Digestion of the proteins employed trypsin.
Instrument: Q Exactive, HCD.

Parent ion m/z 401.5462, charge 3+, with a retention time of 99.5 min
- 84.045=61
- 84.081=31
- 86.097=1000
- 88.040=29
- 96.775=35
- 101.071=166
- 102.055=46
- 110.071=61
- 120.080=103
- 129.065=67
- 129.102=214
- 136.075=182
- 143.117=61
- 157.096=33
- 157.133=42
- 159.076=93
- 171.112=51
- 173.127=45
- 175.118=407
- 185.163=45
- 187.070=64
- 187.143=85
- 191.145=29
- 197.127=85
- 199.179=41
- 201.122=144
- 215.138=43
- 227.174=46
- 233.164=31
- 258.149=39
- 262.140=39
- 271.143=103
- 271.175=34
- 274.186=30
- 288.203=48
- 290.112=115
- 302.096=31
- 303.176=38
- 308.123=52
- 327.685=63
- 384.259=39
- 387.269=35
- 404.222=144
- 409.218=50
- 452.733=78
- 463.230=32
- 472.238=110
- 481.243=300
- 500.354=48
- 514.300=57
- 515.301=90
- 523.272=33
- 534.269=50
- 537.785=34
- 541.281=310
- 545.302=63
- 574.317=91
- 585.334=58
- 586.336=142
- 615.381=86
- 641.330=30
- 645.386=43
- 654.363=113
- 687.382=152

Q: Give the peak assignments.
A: y1 +R at 175.118, y3 +GA at 303.176, y4 +T at 404.222, y5 +H at 541.281, y5 2+ at 271.143, y6 +I at 654.363, y6 2+ at 327.685, y7 2+ +Y at 409.218, y8 2+ +S at 452.733, y9 2+ +G at 481.243, y10 2+ +I at 537.785, b2 +GA at 129.065, y5-H2O at 523.272, y5-H2O 2+ at 262.140, y9-H2O 2+ at 472.238, a2 at 101.071, IG-CO internal at 143.117, TG internal at 159.076, IG internal at 171.112, GSY-H2O internal at 290.112, GSY internal at 308.123, L/I immonium at 86.097, H immonium at 110.071, Y immonium at 136.075

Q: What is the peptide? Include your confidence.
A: {"GAIGSYIHTGAR": "high"}

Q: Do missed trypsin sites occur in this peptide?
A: Missed cleavages: none.

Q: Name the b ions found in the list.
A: b2.

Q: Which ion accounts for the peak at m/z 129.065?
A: The peak at m/z 129.065 is the ion b2, which here means the first 2 residues (GA), charge 1+.